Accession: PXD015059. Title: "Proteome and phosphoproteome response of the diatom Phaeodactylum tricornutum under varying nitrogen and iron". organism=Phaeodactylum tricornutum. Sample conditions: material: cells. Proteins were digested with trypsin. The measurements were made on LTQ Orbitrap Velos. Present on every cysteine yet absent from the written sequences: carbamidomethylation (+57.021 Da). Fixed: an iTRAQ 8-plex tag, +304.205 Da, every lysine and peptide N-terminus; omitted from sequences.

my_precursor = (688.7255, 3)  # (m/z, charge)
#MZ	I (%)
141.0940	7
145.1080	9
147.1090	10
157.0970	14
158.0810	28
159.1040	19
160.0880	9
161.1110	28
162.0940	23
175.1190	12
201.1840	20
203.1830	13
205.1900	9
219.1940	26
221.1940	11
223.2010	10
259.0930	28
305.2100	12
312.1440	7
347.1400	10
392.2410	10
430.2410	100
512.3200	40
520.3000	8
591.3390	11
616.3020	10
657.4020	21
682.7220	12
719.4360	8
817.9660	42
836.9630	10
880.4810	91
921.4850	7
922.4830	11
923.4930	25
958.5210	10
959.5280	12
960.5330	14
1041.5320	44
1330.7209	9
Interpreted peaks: 175.1190 (y_1 +R); 430.2410 (y_4 +GPT); 616.3020 (y_6 +AD); 1041.5320 (y_10); 836.9630 (y_14++); 392.2410 (b_1 +S); 520.3000 (b_3 +GA); 591.3390 (b_4 +A); 512.3200 (b_5++ +K); 817.9660 (b_11++); 682.7220 (prec-H2O+++); 305.2100 (tag ion)
Candidate sequences:
1. SGAAKPTNLADGPTR, very high
Modified residues: only the fixed ones; Molecular formula: C74[13C]14H150N26[15N]2O28; Calculated mass: 2063.1585 Da; Precursor mass error: -1.8 ppm; Backbone bonds with an ion: 7 of 14; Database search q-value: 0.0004; Protein match: Arf-GAP domain-containing protein (PHATRDRAFT_21791, B7G4D3); Protein positions: 107-121; Taxon: Phaeodactylum tricornutum; Measured neutral mass: 2063.155 Da; Order not fixed by the main ion series: G2-A3, P6-L9, A10-D11, G12-T14